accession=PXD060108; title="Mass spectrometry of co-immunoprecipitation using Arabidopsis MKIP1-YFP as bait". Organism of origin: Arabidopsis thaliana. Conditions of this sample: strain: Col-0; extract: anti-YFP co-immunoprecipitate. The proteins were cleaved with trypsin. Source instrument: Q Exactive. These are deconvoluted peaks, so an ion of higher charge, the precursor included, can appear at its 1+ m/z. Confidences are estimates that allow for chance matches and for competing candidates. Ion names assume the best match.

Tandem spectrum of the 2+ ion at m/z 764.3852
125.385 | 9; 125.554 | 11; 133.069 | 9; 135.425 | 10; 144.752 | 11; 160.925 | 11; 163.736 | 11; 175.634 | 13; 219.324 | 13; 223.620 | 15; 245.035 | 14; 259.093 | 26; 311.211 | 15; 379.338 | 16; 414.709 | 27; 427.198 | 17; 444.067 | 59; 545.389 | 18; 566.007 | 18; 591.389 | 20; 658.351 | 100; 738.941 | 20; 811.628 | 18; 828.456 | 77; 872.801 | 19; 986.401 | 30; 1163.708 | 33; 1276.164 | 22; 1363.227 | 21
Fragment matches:
658.351 → y6
828.456 → y8
259.093 → b2
Assignment: EELEAQGLPIDGTR - 60%